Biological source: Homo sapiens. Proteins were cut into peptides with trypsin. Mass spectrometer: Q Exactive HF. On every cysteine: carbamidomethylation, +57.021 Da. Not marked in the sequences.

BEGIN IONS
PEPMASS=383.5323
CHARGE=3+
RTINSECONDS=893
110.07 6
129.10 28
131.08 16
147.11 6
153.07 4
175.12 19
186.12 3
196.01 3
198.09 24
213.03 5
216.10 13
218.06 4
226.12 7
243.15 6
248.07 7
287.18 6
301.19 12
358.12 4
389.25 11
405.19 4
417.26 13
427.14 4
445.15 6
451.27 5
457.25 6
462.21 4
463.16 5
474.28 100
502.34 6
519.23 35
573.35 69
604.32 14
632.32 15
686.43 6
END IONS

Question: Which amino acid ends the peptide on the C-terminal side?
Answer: Arginine, R.

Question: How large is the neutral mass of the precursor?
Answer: 1147.575 Da [(m/z − 1.00728) × 3].

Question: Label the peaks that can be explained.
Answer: y1 = 175.12, internal-GK = 186.12, internal-GSA-H2O = 198.09, internal-GSA = 216.10, internal-CG = 218.06, internal-GGK = 243.15, b2 = 248.07, y6++ = 287.18, y4 = 417.26, b5-H2O = 445.15, y10++ = 451.27, y5-NH3 = 457.25, b5 = 463.16, y5 = 474.28, y6 = 573.35, y7 = 686.43

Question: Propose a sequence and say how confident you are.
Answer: SCGSAIVGGGKR
Confidence in the match: 99%

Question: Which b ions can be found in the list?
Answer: b2 and b5.

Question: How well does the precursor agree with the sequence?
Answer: The calculated m/z equals 383.5329; accordingly, the error equals -1.5 ppm.

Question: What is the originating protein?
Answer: Keratin, type II cytoskeletal 4 (KRT4, P19013), residues 16 to 27.